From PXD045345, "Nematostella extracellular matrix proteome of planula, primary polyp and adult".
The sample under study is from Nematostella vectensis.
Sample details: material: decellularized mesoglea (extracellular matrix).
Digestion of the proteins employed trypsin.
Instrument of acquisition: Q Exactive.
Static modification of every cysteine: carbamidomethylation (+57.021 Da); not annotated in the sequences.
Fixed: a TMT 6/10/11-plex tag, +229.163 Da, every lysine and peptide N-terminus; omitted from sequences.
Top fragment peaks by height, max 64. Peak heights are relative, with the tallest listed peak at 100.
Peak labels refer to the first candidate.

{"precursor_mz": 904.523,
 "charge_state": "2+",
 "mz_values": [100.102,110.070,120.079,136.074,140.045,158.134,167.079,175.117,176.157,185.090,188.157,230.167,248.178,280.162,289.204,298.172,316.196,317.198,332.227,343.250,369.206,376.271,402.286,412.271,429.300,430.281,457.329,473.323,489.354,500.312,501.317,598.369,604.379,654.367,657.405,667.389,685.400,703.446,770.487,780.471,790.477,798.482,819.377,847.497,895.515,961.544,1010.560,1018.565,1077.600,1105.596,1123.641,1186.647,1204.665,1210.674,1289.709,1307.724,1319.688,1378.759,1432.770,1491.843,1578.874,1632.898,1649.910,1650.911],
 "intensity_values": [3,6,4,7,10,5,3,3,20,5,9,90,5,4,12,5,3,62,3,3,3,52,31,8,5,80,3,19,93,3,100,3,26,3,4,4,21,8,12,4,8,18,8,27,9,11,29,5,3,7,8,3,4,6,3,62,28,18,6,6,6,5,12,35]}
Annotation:
376.271: y1 +K
489.354: y2 +I
604.379: y3 +D
703.446: y4 +V
790.477: y5 +S
847.497: y6 +G
1010.560: y7 +Y
1123.641: y8 +I
1210.674: y9 +S
1307.724: y10 +P
654.367: y10++
1378.759: y11 +A
1491.843: y12 +I
317.198: b1 +S
430.281: b2 +I
501.317: b3 +A
598.369: b4 +P
685.400: b5 +S
798.482: b6 +I
961.544: b7 +Y
1018.565: b8 +G
1105.596: b9 +S
1204.665: b10 +V
1319.688: b11 +D
1432.770: b12 +I
1289.709: y10-H2O
412.271: b2-H2O
667.389: b5-H2O
780.471: b6-H2O
1186.647: b10-H2O
289.204: a1
402.286: a2
473.323: a3
657.405: a5
770.487: a6
1077.600: a9
895.515: parent-H2O++
167.079: internal PS-H2O
185.090: internal PS
280.162: internal PSI-H2O
298.172: internal PSI
369.206: internal IAPS
136.074: imm. Y
230.167: tag ion
Call: SIAPSIYGSVDIK (99%)
PTMs: only the fixed ones; Elemental formula: C77[13C]8H140N16[15N]2O24; Matched intensity: 86%; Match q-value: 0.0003; Taxon: Nematostella vectensis